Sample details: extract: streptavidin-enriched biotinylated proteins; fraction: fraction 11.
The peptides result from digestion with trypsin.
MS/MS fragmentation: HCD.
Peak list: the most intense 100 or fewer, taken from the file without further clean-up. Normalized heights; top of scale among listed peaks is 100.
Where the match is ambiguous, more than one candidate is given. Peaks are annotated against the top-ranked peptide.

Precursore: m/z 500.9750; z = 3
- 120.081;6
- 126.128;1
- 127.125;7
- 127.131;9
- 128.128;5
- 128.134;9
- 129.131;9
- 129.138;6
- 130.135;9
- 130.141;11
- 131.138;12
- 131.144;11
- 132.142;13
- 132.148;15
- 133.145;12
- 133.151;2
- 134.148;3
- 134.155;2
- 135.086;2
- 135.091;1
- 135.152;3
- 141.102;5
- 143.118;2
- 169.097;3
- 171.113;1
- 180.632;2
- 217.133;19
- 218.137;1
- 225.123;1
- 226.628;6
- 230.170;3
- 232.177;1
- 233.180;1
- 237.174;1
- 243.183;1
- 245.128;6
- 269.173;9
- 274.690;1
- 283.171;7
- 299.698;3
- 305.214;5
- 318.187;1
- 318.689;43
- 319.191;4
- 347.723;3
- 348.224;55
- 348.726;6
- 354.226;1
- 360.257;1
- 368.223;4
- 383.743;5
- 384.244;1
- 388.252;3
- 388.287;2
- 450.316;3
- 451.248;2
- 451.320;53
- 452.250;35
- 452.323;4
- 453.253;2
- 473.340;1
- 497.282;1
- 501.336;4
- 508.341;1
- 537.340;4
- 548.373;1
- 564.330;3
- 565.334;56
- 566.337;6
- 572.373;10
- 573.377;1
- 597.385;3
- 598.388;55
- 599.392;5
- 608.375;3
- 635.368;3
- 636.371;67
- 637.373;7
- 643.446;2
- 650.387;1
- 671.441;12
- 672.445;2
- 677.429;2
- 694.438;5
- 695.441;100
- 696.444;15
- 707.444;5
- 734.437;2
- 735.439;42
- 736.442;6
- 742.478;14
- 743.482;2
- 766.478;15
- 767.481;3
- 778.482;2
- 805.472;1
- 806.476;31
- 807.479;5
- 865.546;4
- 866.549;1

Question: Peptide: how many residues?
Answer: A total of 8 residues.

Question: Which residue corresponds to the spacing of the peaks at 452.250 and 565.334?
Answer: The distance between the peaks is 113.084, which fits the residue mass of leucine or isoleucine (L/I), 113.084.

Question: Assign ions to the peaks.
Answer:
* 451.320 = y1
* 598.388 = y2
* 299.698 = y2 2+
* 695.441 = y3
* 348.224 = y3 2+
* 766.478 = y4
* 383.743 = y4 2+
* 865.546 = y5
* 452.250 = b1
* 565.334 = b2
* 636.371 = b3
* 735.439 = b4
* 806.476 = b5
* 677.429 = y3-H2O
* 501.336 = b2-CH4SO
* 572.373 = b3-CH4SO
* 671.441 = b4-CH4SO
* 742.478 = b5-CH4SO
* 537.340 = a2
* 608.375 = a3
* 707.444 = a4
* 778.482 = a5
* 141.102 = int. AP-CO
* 143.118 = int. AV-CO
* 169.097 = int. AP
* 171.113 = int. AV
* 217.133 = int. PF-CO
* 245.128 = int. PF
* 120.081 = imm. F
* 305.214 = cleaved tag
* 126.128 = reporter ion
* 127.125 = reporter ion
* 127.131 = reporter ion
* 128.128 = reporter ion
* 128.134 = reporter ion
* 129.131 = reporter ion
* 129.138 = reporter ion
* 130.135 = reporter ion
* 130.141 = reporter ion
* 131.138 = reporter ion
* 131.144 = reporter ion
* 132.142 = reporter ion
* 132.148 = reporter ion
* 133.145 = reporter ion
* 133.151 = reporter ion
* 134.148 = reporter ion
* 134.155 = reporter ion
* 135.152 = reporter ion
* 218.137 = int. PF-CO iso1
* 348.726 = y3 2+ iso1
* 384.244 = y4 2+ iso1
* 452.323 = y1 iso1
* 453.253 = b1 iso1
* 566.337 = b2 iso1
* 573.377 = b3-CH4SO iso1
* 599.392 = y2 iso1
* 637.373 = b3 iso1
* 672.445 = b4-CH4SO iso1
* 696.444 = y3 iso1
* 736.442 = b4 iso1
* 743.482 = b5-CH4SO iso1
* 767.481 = y4 iso1
* 807.479 = b5 iso1
* 866.549 = y5 iso1

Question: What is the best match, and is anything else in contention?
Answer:
- (+304.21)-M(+15.99)IAVAPFK(+304.21) (99%)